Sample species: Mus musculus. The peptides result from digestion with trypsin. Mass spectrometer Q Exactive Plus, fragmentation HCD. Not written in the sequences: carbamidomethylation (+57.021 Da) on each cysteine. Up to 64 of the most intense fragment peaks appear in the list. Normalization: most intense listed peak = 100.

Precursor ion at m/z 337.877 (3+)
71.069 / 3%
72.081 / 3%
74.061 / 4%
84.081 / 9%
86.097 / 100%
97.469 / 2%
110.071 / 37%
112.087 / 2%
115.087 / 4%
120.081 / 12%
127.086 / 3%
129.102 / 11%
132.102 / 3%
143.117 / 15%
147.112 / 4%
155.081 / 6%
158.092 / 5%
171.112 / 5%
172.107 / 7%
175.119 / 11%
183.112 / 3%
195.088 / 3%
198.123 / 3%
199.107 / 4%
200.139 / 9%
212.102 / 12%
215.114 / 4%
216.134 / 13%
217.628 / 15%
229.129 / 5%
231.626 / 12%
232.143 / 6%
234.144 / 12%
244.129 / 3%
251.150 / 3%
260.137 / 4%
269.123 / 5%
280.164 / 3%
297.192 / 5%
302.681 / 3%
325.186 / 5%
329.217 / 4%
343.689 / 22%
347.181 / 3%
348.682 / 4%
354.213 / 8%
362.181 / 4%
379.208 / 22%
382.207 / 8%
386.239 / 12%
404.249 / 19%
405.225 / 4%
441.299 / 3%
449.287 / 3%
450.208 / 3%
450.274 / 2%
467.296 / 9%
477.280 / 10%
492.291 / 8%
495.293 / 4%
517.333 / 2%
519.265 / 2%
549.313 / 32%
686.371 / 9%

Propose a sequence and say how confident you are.
1. GPGIGLLGISK (firm, 99%)

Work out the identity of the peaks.
74.061,y1++
84.081,imm. K-NH3
86.097,imm. L/I
127.086,a2+
129.102,y1-H2O+
147.112,y1+
155.081,b2+
212.102,b3+
216.134,y2-H2O+
234.144,y2+
297.192,a4+
325.186,b4+
329.217,y3-H2O+
354.213,a5+
382.207,b5+
386.239,y4-H2O+
404.249,y4+
467.296,a6+
477.280,b6-H2O+
495.293,b6+
517.333,y5+

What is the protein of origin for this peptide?
Acyl-coenzyme A thioesterase 1 (Acot1, O55137), residues 223 to 233; the same sequence is also encoded elsewhere (other genes: 1).

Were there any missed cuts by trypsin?
Zero missed sites.

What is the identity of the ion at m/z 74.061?
m/z 74.061 = y1++; the last residue (K), charge 2+.

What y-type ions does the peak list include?
y1, y2, y4 and y5.